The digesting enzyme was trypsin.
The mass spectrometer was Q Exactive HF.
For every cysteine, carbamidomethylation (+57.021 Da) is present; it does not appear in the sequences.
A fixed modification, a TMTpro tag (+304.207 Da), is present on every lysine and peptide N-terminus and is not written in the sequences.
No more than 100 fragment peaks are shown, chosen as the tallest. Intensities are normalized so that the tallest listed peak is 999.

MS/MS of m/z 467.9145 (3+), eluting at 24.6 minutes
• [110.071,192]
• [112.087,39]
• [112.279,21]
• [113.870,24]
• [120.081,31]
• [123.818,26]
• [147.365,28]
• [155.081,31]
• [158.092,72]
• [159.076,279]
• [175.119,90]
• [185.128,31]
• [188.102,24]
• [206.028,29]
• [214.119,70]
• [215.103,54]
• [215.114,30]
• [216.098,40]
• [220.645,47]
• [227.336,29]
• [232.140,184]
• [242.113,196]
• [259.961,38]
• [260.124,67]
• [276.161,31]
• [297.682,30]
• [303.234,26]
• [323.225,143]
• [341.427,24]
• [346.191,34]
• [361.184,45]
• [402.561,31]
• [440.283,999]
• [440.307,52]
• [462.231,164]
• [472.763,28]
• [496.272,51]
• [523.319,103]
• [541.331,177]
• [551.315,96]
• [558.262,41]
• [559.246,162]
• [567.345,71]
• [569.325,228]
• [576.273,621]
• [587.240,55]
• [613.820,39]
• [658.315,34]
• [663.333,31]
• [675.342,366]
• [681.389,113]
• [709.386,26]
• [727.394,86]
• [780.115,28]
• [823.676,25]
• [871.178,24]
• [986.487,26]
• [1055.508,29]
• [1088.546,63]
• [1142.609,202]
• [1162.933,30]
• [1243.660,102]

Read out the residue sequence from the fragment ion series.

For precursor m/z 467.9145 and charge 3+: neutral mass 1400.722 Da.

y series, reading in from the C-terminus, initial value water plus a proton (19.018):
y1 175.119: +156.101 = R
y2 232.140: +57.021 = G
y3 361.184: +129.044 = E
y4 462.231: +101.047 = T
y5 576.273: +114.042 = N
y6 675.342: +99.069 = V
From the last y ion up to MH+: 726.39 = a gap (residues unknown)

From these steps alone: [726.39]VNTEGR.

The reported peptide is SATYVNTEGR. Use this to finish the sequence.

726.39 Da is [+304.2071]-SATY, whose residues add up to 726.387.
The whole peptide comes to 1400.722 Da, against 1400.722 measured.

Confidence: 99%
Assignments: y1+ (175.119), y2+ (232.140), y3+ (361.184), y4+ (462.231), y5+ (576.273), y6+ (675.342), b4+ (727.394), y1-NH3+ (158.092), y2-NH3+ (215.114), y5-H2O+ (558.262), y5-NH3+ (559.246), y6-NH3+ (658.315), b4-H2O+ (709.386), imm R-NH3 (112.087)